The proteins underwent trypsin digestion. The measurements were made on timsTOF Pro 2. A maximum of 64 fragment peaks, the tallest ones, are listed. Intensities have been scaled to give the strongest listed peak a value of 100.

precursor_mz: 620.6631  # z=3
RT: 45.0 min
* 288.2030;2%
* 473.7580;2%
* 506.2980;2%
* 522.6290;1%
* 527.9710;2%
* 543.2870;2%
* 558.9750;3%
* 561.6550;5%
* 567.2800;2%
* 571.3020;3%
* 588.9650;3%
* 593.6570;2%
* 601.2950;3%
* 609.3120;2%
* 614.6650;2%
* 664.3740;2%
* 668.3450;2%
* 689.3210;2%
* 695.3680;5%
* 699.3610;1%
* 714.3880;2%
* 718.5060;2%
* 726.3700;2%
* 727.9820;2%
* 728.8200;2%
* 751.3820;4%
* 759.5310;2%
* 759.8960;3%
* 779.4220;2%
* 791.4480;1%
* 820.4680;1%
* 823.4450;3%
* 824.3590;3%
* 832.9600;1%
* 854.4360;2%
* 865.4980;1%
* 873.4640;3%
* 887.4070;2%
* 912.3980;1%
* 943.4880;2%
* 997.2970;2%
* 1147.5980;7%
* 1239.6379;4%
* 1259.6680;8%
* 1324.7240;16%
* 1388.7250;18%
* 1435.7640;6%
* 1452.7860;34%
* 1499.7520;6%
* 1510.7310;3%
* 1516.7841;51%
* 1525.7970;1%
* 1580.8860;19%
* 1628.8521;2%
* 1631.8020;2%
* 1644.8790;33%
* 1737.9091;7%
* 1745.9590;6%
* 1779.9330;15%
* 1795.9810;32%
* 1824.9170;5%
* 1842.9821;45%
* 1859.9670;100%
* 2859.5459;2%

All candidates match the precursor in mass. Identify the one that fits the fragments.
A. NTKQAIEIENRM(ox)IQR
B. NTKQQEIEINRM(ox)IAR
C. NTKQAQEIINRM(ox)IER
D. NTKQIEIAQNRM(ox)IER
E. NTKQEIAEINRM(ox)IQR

Best fit: E

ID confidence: firm
Annotated peaks: 473.7580 = y7++, 571.3020 = b10++, 601.2950 = b5, 614.6650 = p-H2O+++, 714.3880 = b6, 873.4640 = y14++, 1259.6680 = y10, 1324.7240 = y11-CH4SO, 1388.7250 = y11, 1452.7860 = y12-CH4SO, 1499.7520 = y12-NH3, 1516.7841 = y12, 1580.8860 = y13-CH4SO, 1644.8790 = y13, 1745.9590 = y14, 1859.9670 = p